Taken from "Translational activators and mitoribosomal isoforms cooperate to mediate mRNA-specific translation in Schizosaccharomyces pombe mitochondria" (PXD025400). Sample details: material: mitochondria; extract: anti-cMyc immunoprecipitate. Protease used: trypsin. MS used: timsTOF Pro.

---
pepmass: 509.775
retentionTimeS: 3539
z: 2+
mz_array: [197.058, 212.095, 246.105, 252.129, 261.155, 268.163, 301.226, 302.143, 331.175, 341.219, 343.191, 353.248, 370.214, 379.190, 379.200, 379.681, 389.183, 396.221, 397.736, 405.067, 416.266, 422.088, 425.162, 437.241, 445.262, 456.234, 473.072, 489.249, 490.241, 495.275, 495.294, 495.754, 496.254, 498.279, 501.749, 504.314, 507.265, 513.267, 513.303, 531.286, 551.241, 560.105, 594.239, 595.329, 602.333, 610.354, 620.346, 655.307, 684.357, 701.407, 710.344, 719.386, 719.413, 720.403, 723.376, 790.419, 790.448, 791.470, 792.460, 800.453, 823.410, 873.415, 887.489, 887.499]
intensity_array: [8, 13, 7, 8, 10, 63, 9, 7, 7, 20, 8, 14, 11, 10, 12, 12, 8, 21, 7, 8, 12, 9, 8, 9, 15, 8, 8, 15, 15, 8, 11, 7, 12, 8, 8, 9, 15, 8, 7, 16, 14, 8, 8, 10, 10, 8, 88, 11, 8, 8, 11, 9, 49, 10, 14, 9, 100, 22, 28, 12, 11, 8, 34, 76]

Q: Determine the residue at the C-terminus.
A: The residue is lysine (K).

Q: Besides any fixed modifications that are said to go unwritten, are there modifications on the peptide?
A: No, there is none to report.

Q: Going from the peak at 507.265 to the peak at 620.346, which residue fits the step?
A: Observed difference: 113.081. Matching residue: leucine or isoleucine (L/I). Residue mass: 113.084.

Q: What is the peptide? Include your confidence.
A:
1. MPAVLQTMK (confidence 99%)

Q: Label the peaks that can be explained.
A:
379.200: y3
507.265: y4
620.346: y5
719.413: y6
790.448: y7
887.499: y8
489.249: y4-18
490.241: y4-17
602.333: y5-18
701.407: y6-18
723.376: b7-18
268.163: int(PAV)
341.219: int(VLQ)
610.354: int(PAVLQT)

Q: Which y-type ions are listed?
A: y3, y4, y5, y6, y7 and y8.